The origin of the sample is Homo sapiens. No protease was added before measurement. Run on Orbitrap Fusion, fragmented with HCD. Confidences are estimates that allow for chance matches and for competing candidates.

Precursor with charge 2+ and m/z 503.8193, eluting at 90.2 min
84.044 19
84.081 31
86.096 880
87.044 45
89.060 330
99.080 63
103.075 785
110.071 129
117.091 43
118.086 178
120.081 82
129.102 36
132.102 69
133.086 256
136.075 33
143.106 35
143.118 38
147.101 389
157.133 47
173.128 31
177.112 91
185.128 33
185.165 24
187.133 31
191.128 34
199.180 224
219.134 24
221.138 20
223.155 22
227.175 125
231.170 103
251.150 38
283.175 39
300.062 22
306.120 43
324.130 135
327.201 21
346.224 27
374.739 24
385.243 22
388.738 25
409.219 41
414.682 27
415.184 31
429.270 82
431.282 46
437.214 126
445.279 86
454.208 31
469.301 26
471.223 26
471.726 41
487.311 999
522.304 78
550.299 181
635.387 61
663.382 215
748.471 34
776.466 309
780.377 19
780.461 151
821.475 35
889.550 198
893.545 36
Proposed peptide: LLGEHLLLV, near certain, 99%
PTMs: none | Elemental formula: C48H83N11O12 | Monoisotopic mass: 1005.6223 Da | Error: +1.8 ppm | Matched intensity: 44% | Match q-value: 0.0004 | From protein: von Willebrand factor A domain-containing protein 8 (VWA8, A3KMH1) | Stretches of unproven order: G3-H5
Peak assignments:
- 86.096: immonium L/I
- 776.466: b7
- 199.180: a2
- 663.382: b6
- 889.550: b8
- 550.299: b5
- 118.086: y1
- 780.461: y7
- 324.130: int(GEH)
- 110.071: immonium H
- 437.214: int(LGEH)
- 227.175: b2
- 231.170: y2
- 445.279: b8^2
- 522.304: a5
- 635.387: a6
- 306.120: int(GEH-H2O)
- 893.545: y8
- 748.471: a7
- 388.738: b7^2
- 84.044: immonium E-H2O